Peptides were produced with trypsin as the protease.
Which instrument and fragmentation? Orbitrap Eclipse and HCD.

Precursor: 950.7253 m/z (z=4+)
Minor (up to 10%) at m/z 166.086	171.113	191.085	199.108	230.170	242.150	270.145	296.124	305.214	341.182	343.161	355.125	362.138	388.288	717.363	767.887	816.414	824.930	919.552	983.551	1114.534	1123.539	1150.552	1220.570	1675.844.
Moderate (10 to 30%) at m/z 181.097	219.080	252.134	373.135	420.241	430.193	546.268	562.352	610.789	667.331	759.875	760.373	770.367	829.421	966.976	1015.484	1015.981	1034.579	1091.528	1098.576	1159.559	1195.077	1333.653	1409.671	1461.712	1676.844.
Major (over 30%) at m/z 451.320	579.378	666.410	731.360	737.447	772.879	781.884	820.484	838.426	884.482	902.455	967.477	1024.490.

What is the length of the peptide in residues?
30 amino acid residues.

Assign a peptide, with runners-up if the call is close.
(+304.21)-DRPSESDELQTIQEDPTAASGGLDVM(+15.99)ASQK(+304.21) (confidence 99%)

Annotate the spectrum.
ion	m/z
int GL	171.113
int PT-H2O	181.097
int M(+15.99)A-CO	191.085
int PT	199.108
int M(+15.99)A	219.080
int LQ	242.150
int PTA-H2O	252.134
int PTA	270.145
tag ion	305.214
int PTAA	341.182
int GGLD	343.161
int QED-H2O	355.125
int DVM(+15.99)	362.138
int QED	373.135
b1	420.241
y1	451.320
b7²⁺	546.268
y2-NH3	562.352
y2	579.378
b8²⁺	610.789
y3	666.410
b9²⁺	667.331
b10²⁺	731.360
y4	737.447
b11-H2O²⁺	772.879
b11²⁺	781.884
y5-CH4SO	820.484
b12-H2O²⁺	829.421
b12²⁺	838.426
y5	884.482
b13²⁺	902.455
y6-CH4SO	919.552
b14²⁺	966.976
b14²⁺ M+1	967.477
y6	983.551
b15-H2O²⁺	1015.484
b15-NH3²⁺	1015.981
b15²⁺	1024.490
y7-CH4SO	1034.579
b7	1091.528
y7	1098.576
b17-H2O²⁺	1114.534
b17²⁺	1123.539
b18-NH3²⁺	1150.552
b8	1220.570
b9	1333.653
b10	1461.712
b12	1675.844
b12 M+1	1676.844